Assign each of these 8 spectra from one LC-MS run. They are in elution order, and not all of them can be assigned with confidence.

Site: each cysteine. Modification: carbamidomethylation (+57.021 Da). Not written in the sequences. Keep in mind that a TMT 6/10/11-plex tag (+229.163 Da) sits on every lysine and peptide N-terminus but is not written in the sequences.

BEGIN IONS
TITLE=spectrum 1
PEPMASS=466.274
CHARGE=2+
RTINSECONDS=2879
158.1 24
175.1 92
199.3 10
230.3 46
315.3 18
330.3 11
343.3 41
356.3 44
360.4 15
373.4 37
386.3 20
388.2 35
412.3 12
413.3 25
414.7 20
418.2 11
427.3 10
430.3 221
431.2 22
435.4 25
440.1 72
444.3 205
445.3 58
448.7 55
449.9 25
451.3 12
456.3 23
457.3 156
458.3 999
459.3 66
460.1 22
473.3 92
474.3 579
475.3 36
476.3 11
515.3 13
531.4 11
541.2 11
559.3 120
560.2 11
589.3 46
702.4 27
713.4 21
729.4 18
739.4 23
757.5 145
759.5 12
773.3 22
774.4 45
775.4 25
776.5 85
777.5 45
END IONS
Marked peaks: no ion series assigned
Plausible peptides: no reliable match

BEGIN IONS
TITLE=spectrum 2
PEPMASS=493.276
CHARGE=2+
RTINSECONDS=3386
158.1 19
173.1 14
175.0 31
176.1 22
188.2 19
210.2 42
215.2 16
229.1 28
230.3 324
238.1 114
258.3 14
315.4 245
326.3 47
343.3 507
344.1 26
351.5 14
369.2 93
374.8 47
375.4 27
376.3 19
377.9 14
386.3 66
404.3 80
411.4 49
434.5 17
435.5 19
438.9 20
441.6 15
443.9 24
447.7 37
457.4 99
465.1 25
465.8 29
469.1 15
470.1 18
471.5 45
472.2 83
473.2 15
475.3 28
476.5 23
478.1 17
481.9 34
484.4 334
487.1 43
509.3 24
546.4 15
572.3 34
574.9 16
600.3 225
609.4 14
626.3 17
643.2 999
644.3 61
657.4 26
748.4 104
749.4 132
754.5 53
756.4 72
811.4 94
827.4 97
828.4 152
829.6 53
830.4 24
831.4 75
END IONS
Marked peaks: 175.0 is y(1), 315.4 is a(1), 343.3 is b(1), 369.2 is y(4)-NH3, 386.3 is y(4), 484.4 is prec-H2O²⁺, 572.3 is a(3), 600.3 is b(3), 643.2 is y(6), 644.3 is y(6)+i, 754.5 is b(5), 811.4 is b(6)
Plausible peptides:
  LPCPGGR: 80%

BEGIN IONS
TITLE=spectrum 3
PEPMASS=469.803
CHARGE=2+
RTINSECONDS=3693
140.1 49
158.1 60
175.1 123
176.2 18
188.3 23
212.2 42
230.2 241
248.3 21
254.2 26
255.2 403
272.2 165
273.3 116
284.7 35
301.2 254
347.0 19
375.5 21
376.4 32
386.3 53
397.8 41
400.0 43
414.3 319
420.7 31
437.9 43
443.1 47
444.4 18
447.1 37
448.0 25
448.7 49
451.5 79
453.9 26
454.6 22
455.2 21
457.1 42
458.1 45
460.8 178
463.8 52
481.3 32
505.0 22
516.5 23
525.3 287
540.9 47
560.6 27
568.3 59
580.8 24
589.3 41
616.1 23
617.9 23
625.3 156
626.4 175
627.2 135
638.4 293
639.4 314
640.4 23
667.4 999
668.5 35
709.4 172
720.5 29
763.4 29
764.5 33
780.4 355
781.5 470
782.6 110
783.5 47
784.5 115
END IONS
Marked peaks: 158.1 is y(1)-NH3, 175.1 is y(1), 254.2 is y(2)-H2O, 255.2 is y(2)-NH3, 272.2 is y(2), 301.2 is b(1), 386.3 is a(2), 414.3 is b(2), 460.8 is prec-H2O²⁺, 525.3 is y(5), 568.3 is b(4), 638.4 is y(6), 667.4 is b(5), 668.5 is b(5)+i, 764.5 is b(6)
Plausible peptides:
  ALGPVPR: 65%

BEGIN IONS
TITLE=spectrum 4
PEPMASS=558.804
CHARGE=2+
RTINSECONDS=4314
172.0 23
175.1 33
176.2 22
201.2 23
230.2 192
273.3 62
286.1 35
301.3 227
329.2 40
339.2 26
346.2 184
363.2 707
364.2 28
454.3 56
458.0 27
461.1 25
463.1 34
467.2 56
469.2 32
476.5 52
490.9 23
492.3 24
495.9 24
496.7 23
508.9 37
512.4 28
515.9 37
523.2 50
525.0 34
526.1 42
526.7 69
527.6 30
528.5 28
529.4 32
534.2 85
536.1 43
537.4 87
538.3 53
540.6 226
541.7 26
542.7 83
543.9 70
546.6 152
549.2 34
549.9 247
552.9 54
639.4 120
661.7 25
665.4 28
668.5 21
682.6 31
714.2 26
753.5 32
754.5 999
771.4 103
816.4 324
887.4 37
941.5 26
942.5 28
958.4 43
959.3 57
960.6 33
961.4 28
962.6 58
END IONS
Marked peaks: no ion series assigned
Plausible peptides: unidentified

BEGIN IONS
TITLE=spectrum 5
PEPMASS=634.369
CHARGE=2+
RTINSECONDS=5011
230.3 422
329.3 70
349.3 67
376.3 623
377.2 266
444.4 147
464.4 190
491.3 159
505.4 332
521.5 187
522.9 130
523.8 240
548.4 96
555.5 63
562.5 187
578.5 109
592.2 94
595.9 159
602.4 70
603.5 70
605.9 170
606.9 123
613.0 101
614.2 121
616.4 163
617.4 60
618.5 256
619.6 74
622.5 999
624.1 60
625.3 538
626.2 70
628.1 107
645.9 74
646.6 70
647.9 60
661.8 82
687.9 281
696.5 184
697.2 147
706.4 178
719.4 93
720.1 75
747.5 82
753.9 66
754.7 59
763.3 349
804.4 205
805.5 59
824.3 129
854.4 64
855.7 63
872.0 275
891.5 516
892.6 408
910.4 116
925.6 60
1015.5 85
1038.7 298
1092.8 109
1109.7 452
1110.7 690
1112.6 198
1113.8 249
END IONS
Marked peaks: 349.3 is a(1), 376.3 is y(1), 464.4 is b(2), 505.4 is y(2), 521.5 is b(3), 616.4 is b(4)-H2O or y(3)-H2O, 625.3 is prec-H2O²⁺, 747.5 is y(4), 763.3 is b(5), 804.4 is y(5), 805.5 is y(5)+i, 891.5 is y(6)
Plausible peptides:
  FSGLEEK: 60%

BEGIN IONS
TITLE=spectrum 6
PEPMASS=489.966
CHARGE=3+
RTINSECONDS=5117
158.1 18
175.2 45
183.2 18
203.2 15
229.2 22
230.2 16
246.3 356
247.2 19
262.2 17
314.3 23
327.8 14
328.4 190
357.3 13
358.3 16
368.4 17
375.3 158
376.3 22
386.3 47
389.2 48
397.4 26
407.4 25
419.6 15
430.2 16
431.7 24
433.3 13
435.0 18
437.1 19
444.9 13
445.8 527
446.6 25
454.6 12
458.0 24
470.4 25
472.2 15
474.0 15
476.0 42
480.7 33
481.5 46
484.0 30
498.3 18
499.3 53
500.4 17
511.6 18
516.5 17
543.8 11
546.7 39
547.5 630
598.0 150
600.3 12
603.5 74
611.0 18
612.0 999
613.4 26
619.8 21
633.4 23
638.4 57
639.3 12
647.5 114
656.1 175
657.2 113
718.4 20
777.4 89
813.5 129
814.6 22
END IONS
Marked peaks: 175.2 is y(1), 229.2 is y(2)-NH3, 246.3 is y(2), 328.4 is b(4)²⁺, 375.3 is y(3), 376.3 is y(3)+i, 386.3 is b(2), 407.4 is y(7)²⁺, 499.3 is b(3), 500.4 is b(3)+i, 547.5 is b(8)²⁺, 612.0 is b(9)²⁺, 647.5 is b(10)²⁺, 813.5 is y(7), 814.6 is y(7)+i
Plausible peptides:
  GVLRPILDEAR: 95%
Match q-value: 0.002

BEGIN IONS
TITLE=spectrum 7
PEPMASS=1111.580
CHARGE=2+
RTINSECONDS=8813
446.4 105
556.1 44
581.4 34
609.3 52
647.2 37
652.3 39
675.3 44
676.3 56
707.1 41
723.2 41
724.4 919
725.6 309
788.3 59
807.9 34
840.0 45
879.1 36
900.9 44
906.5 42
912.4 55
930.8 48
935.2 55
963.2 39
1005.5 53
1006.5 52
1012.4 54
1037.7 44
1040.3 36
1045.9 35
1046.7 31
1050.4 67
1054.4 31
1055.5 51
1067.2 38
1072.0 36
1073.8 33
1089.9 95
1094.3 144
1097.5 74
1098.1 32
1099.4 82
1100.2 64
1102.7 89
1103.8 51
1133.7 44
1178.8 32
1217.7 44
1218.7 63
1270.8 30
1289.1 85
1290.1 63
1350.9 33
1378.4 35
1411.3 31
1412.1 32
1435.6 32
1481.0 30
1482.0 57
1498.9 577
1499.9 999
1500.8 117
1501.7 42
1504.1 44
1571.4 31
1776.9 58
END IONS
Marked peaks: 446.4 is b(2), 581.4 is a(3), 675.3 is y(6), 724.4 is b(4), 725.6 is b(4)+i, 788.3 is y(7), 906.5 is a(6), 1005.5 is b(7), 1099.4 is y(10)-NH3, 1102.7 is prec-H2O²⁺, 1217.7 is y(11), 1270.8 is y(12)-H2O, 1498.9 is y(14), 1776.9 is y(16)
Plausible peptides:
  SEYDPLATAQEITSALQR: 90%
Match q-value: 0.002

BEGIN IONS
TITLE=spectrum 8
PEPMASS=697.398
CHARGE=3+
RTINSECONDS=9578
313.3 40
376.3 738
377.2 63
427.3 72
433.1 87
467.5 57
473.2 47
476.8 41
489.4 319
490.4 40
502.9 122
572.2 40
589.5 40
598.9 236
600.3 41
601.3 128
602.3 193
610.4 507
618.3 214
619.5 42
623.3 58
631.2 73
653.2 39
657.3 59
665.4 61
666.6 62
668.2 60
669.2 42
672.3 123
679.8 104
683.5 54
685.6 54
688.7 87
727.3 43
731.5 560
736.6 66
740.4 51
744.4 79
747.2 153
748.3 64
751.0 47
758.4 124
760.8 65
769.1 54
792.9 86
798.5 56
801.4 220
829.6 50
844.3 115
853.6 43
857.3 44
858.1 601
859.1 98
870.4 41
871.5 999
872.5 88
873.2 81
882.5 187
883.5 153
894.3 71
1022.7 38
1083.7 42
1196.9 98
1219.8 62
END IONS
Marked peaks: no ion series assigned
Plausible peptides: not identified

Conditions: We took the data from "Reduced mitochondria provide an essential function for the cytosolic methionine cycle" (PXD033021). Origin (species): Paratrimastix pyriformis. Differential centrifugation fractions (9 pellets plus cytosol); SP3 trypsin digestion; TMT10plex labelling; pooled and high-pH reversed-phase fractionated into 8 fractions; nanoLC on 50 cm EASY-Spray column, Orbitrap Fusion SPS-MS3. Sample conditions: material: cells; tmt channels: differential centrifugation subcellular fractions (LOPIT). Digestion was done with trypsin. The instrument was Orbitrap Fusion, and the fragmentation method was CID. MS2 resolution: low (0.5 m/z tolerance).